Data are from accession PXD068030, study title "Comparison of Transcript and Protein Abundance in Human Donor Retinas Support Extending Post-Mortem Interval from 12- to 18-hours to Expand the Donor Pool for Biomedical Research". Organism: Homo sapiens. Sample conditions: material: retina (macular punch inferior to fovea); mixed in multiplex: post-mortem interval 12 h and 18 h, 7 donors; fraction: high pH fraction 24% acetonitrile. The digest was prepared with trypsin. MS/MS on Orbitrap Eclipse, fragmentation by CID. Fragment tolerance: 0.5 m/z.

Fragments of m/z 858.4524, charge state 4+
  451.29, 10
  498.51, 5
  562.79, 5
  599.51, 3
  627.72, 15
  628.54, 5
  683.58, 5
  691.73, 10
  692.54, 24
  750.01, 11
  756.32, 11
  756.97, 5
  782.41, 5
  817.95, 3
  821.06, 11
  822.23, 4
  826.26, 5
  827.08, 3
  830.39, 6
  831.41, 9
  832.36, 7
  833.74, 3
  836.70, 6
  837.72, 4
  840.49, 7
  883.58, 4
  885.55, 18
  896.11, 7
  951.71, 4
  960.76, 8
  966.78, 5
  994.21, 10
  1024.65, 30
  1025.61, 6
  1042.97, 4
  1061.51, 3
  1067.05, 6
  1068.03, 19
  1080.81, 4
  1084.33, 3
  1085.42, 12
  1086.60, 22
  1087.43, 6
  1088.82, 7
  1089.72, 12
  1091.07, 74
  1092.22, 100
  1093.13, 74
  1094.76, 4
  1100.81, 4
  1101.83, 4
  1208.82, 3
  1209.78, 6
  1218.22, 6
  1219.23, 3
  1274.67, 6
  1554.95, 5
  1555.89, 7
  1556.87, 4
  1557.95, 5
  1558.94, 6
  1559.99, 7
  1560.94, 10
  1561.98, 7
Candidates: {"[+304.2071]-K[+304.2071]EEEEEEEEYDEGSNLK[+304.2071]K[+304.2071]": "almost certain, 99%"}
Monoisotopic mass: 3429.7781 Da
Error: +0.7 ppm
Bond coverage: 12 of 17
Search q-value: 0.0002
Species: Homo sapiens
Precursor neutral mass: 3429.780 Da
Stretches of unproven order: K1-E4, E12-G13, S14-N15
Labelled peaks:
451.29 y1
562.79 b4^2+
599.51 y5^2+
627.72 b5^2+ or y6^2+
691.73 b6^2+
750.01 y8^2+
756.32 b7^2+
821.06 b8^2+
831.41 y9^2+
883.58 y2
885.55 b9^2+
896.11 y10^2+
960.76 y11^2+
994.21 b17^3+
1024.65 b11^2+
1089.72 y13^2+
1218.22 b15^2+